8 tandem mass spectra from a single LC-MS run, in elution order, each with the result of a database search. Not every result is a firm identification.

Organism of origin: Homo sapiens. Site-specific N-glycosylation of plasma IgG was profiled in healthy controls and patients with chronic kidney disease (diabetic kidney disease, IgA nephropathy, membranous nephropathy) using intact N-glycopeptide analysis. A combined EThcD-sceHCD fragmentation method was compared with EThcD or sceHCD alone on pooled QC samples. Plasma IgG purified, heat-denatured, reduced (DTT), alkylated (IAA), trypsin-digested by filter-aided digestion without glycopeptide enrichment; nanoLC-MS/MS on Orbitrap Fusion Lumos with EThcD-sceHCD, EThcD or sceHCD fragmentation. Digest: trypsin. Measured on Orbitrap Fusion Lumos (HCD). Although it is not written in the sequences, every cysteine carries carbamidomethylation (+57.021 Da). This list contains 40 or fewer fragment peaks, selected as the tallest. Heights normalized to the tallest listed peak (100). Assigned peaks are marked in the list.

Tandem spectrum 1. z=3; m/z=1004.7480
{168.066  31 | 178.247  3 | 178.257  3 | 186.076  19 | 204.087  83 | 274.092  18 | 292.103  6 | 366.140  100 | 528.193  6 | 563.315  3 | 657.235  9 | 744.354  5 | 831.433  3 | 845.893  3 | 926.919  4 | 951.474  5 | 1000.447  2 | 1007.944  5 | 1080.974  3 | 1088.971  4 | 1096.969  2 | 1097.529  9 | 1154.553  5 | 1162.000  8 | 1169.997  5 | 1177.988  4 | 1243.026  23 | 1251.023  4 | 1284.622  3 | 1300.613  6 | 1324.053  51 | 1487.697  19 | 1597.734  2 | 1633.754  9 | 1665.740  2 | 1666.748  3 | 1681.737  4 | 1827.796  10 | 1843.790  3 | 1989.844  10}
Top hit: no confident match
Measured neutral mass: 3011.222 Da

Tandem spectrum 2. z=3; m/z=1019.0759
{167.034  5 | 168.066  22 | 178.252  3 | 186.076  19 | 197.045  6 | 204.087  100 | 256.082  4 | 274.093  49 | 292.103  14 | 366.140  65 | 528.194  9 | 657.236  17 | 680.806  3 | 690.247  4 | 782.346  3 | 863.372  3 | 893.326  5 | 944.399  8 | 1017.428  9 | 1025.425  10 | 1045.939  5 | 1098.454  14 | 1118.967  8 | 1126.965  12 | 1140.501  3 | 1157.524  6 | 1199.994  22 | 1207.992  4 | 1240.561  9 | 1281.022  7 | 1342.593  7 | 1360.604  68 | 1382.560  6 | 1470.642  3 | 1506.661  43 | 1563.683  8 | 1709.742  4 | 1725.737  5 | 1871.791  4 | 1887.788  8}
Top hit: not identified
Measured neutral mass: 3054.206 Da

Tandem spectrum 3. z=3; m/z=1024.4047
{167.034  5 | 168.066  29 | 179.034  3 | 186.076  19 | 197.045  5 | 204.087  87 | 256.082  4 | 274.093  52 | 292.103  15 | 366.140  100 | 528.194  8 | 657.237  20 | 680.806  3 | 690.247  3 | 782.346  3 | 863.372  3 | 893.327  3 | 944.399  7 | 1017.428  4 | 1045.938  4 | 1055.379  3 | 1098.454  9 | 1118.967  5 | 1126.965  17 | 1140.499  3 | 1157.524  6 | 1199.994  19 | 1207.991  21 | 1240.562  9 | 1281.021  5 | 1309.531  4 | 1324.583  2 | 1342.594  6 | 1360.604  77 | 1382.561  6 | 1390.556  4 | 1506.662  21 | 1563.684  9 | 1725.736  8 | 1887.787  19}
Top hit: unknown
Measured neutral mass: 3070.192 Da

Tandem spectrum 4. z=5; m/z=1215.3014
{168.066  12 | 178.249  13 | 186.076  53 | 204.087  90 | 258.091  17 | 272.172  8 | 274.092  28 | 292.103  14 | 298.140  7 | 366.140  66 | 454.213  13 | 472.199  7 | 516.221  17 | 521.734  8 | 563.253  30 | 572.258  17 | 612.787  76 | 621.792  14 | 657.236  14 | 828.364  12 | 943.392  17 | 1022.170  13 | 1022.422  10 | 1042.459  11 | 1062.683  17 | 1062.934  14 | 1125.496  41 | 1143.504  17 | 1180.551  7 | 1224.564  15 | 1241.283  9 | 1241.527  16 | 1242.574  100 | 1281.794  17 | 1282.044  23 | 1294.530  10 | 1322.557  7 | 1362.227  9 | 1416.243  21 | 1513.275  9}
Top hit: unidentified
Measured neutral mass: 6071.471 Da

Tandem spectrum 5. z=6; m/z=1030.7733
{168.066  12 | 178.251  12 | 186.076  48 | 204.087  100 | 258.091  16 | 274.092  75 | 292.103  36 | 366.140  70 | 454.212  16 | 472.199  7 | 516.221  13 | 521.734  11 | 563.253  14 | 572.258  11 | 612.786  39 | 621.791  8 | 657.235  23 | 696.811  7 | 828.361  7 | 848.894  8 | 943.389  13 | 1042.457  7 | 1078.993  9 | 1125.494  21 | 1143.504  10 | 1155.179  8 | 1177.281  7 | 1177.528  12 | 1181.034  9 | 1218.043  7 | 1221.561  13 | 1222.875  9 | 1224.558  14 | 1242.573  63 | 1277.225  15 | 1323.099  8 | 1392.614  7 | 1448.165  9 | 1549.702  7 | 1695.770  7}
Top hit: no peptide assigned
Measured neutral mass: 6178.596 Da

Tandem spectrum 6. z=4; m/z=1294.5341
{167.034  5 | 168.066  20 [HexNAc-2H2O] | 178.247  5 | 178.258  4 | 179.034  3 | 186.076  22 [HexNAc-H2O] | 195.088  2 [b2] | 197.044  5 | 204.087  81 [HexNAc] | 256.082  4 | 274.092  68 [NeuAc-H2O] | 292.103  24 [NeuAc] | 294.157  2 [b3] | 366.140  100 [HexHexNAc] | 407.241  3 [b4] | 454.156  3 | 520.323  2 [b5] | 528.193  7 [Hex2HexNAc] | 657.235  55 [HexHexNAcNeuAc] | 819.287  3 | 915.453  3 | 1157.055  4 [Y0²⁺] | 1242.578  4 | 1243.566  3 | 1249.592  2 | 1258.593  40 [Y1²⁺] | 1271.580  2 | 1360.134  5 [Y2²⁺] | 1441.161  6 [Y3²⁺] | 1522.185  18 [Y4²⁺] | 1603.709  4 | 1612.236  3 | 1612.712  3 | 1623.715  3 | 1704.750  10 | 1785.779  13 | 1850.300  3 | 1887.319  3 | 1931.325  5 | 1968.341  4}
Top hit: HGVIISSTVDTYEN[+2861.0001]GSSVEYR selected as M+1
Posterior probability: 0.90
Alternatives: none
Measured neutral mass: 5174.107 Da (M+1 peak) | Order not shown by the fragments: H1-G2, S6-R21

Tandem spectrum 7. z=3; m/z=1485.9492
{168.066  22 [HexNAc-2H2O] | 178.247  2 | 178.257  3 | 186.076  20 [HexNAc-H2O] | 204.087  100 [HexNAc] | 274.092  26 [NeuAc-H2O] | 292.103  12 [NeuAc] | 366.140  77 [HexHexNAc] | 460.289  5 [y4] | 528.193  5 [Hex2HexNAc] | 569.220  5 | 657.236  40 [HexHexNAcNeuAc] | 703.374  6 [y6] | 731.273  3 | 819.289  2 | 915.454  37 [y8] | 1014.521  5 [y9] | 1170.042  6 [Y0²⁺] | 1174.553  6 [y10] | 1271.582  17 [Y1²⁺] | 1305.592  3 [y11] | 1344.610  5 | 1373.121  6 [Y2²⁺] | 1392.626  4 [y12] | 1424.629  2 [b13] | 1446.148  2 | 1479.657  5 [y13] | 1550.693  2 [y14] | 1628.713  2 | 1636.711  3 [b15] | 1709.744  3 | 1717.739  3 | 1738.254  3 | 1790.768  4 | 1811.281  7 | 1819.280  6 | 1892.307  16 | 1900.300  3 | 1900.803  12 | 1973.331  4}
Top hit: GLTFQQNASSMCVPDQDTAIR plus an N-glycan near 2117 Da; its composition is open
Posterior probability: 0.90
Alternatives: none
Measured neutral mass: 4454.826 Da

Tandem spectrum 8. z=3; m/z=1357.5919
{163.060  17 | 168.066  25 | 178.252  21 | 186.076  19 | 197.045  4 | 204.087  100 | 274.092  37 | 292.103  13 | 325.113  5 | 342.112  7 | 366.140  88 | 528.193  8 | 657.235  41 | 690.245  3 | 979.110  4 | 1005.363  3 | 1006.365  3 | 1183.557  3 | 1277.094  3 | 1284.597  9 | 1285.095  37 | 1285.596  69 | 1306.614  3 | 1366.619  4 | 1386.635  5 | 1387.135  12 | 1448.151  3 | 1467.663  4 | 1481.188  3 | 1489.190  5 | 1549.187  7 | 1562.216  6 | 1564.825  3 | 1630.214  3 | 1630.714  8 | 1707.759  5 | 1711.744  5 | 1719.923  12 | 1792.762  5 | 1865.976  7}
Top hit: no peptide assigned
Measured neutral mass: 4069.754 Da